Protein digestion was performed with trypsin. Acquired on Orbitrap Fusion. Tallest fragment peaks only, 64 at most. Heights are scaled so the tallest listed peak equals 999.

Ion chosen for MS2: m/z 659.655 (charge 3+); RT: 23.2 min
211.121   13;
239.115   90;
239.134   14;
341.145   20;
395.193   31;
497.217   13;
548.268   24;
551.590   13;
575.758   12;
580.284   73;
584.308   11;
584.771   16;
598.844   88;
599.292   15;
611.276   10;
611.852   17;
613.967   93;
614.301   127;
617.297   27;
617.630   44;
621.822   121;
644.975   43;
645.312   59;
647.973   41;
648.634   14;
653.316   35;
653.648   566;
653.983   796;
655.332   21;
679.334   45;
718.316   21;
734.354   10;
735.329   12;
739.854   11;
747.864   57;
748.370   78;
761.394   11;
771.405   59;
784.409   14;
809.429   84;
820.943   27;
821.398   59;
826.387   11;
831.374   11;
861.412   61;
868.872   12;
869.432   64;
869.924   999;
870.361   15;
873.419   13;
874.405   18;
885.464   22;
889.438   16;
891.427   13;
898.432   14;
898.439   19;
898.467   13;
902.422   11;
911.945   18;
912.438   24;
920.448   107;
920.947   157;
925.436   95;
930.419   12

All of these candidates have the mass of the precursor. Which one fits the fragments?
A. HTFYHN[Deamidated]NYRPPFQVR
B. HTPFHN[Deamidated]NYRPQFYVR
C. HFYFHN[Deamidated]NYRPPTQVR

B, i.e. HTPFHN[Deamidated]NYRPQFYVR. Match counts for b and y ions: 3 for A, 9 for B and 1 for C.

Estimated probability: 99%
Labelled peaks: y6 = 809.429, y9++ = 621.822, y10++ = 679.334, y11++ = 747.864, y12++ = 821.398, y13++ = 869.924, y13+++ = 580.284, y14++ = 920.448, y14+++ = 613.967, b2 = 239.115, b9++ = 584.771, y13-NH3++ = 861.412, b9-H2O++ = 575.758, a2 = 211.121, prec-H2O+++ = 653.648, prec-NH3+++ = 653.983, int(PFHN[Deamidated]) = 497.217, y14+++ iso1 = 614.301, y11++ iso1 = 748.370, y14++ iso1 = 920.947